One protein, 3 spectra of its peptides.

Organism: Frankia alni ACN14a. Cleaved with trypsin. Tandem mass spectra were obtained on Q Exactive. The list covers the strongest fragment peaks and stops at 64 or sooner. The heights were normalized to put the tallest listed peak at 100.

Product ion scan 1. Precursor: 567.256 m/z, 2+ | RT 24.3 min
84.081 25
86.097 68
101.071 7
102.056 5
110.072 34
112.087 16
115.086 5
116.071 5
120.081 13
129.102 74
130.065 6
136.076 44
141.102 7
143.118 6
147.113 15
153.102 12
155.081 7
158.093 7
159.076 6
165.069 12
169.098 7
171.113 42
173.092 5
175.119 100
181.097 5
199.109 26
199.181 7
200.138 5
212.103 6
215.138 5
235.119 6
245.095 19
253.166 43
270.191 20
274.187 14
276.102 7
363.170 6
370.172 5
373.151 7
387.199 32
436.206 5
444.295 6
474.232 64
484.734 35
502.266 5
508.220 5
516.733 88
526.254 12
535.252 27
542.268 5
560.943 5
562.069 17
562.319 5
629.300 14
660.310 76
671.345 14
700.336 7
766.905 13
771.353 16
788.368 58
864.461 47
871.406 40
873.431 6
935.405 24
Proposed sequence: TPM[+15.9949]QWSPDR
Confidence: 0.99
Not ruled out: -
What each peak is:
84.081 25 ?
86.097 68 ?
101.071 7 imm Q
102.056 5 ?
110.072 34 ?
112.087 16 imm R-NH3
115.086 5 ?
116.071 5 ?
120.081 13 ?
129.102 74 ?
130.065 6 ?
136.076 44 ?
141.102 7 ?
143.118 6 ?
147.113 15 ?
153.102 12 ?
155.081 7 ?
158.093 7 y(1)-NH3
159.076 6 ?
165.069 12 ?
169.098 7 ?
171.113 42 a(2)
173.092 5 ?
175.119 100 y(1)
181.097 5 b(2)-H2O
199.109 26 b(2)
199.181 7 ?
200.138 5 ?
212.103 6 ?
215.138 5 ?
235.119 6 ?
245.095 19 internal-PM[+15.9949]
253.166 43 ?
270.191 20 ?
274.187 14 ?
276.102 7 internal-M[+15.9949]Q
363.170 6 ?
370.172 5 y(3)-NH3
373.151 7 internal-PM[+15.9949]Q
387.199 32 y(3)
436.206 5 ?
444.295 6 ?
474.232 64 y(4)
484.734 35 y(8)-CH4SO²⁺
502.266 5 ?
508.220 5 y(8)-NH3²⁺
516.733 88 y(8)²⁺
526.254 12 ?
535.252 27 ?
542.268 5 ?
560.943 5 ?
562.069 17 ?
562.319 5 ?
629.300 14 ?
660.310 76 y(5)
671.345 14 ?
700.336 7 ?
766.905 13 ?
771.353 16 ?
788.368 58 y(6)
864.461 47 ?
871.406 40 y(7)-CH4SO
873.431 6 ?
935.405 24 y(7)

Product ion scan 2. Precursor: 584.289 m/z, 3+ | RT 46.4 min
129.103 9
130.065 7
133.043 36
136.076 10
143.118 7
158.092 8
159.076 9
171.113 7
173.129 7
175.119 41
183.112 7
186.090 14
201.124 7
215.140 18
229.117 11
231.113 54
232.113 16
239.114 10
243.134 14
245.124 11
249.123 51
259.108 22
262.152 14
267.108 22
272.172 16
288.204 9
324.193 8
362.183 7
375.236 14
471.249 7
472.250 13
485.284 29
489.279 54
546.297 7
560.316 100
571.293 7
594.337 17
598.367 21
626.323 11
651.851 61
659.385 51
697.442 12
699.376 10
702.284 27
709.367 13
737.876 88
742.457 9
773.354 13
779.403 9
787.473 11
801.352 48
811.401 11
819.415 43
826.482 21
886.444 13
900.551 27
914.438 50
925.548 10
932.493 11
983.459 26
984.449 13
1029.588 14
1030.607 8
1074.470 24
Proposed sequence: EFGDDRVLC[+57.0215]VANLSR
Confidence: 0.99
Not ruled out: -
What each peak is:
129.103 9 ?
130.065 7 ?
133.043 36 imm C(cam)
136.076 10 ?
143.118 7 internal-VA-CO
158.092 8 y(1)-NH3
159.076 9 ?
171.113 7 internal-VA
173.129 7 internal-LS-CO
175.119 41 y(1)
183.112 7 internal-LS-H2O
186.090 14 ?
201.124 7 internal-LS
215.140 18 ?
229.117 11 ?
231.113 54 ?
232.113 16 ?
239.114 10 ?
243.134 14 ?
245.124 11 y(2)-NH3
249.123 51 a(2)
259.108 22 b(2)-H2O
262.152 14 y(2)
267.108 22 ?
272.172 16 ?
288.204 9 ?
324.193 8 ?
362.183 7 ?
375.236 14 y(3)
471.249 7 ?
472.250 13 y(4)-NH3
485.284 29 ?
489.279 54 y(4)
546.297 7 ?
560.316 100 y(5)
571.293 7 ?
594.337 17 y(10)²⁺
598.367 21 ?
626.323 11 ?
651.851 61 y(11)²⁺
659.385 51 y(6)
697.442 12 ?
699.376 10 ?
702.284 27 b(6)-H2O
709.367 13 y(12)²⁺
737.876 88 y(13)²⁺
742.457 9 ?
773.354 13 ?
779.403 9 ?
787.473 11 ?
801.352 48 b(7)-H2O
811.401 11 ?
819.415 43 y(7)
826.482 21 ?
886.444 13 ?
900.551 27 ?
914.438 50 b(8)-H2O
925.548 10 ?
932.493 11 y(8)
983.459 26 ?
984.449 13 ?
1029.588 14 ?
1030.607 8 ?
1074.470 24 b(9)-H2O

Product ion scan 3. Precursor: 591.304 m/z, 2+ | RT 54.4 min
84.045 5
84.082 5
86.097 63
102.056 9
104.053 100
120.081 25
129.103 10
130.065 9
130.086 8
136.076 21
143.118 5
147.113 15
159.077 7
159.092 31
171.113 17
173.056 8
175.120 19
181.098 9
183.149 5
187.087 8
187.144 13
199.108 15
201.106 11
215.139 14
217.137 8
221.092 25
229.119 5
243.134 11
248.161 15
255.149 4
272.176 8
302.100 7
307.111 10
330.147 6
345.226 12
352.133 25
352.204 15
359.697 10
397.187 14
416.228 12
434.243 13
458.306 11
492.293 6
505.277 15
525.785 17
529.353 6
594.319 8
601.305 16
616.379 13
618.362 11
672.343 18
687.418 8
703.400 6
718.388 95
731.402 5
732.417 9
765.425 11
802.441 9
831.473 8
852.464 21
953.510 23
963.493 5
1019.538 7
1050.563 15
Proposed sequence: MPTSFLAWTK
Confidence: 0.99
Not ruled out: -
What each peak is:
84.045 5 ?
84.082 5 imm K-NH3
86.097 63 imm L/I
102.056 9 ?
104.053 100 imm M
120.081 25 imm F
129.103 10 y(1)-H2O
130.065 9 ?
130.086 8 y(1)-NH3
136.076 21 ?
143.118 5 ?
147.113 15 y(1)
159.077 7 ?
159.092 31 imm W
171.113 17 internal-PT-CO
173.056 8 ?
175.120 19 ?
181.098 9 internal-PT-H2O
183.149 5 ?
187.087 8 ?
187.144 13 ?
199.108 15 internal-PT
201.106 11 a(2)
215.139 14 ?
217.137 8 ?
221.092 25 ?
229.119 5 ?
243.134 11 ?
248.161 15 y(2)
255.149 4 ?
272.176 8 ?
302.100 7 ?
307.111 10 ?
330.147 6 b(3)
345.226 12 ?
352.133 25 ?
352.204 15 ?
359.697 10 ?
397.187 14 ?
416.228 12 y(3)-H2O
434.243 13 y(3)
458.306 11 ?
492.293 6 ?
505.277 15 y(4)
525.785 17 y(9)²⁺
529.353 6 ?
594.319 8 ?
601.305 16 ?
616.379 13 ?
618.362 11 y(5)
672.343 18 ?
687.418 8 ?
703.400 6 ?
718.388 95 ?
731.402 5 ?
732.417 9 ?
765.425 11 y(6)
802.441 9 ?
831.473 8 ?
852.464 21 y(7)
953.510 23 y(8)
963.493 5 ?
1019.538 7 ?
1050.563 15 y(9)

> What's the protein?
maltose alpha-D-glucosyltransferase (treS, Q0RDE4).

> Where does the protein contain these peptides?
TPMQWSPDR (445-453), MPTSFLAWTK (488-497), EFGDDRVLCVANLSR (530-544).

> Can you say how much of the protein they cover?
6%, that is 34 of 600 residues.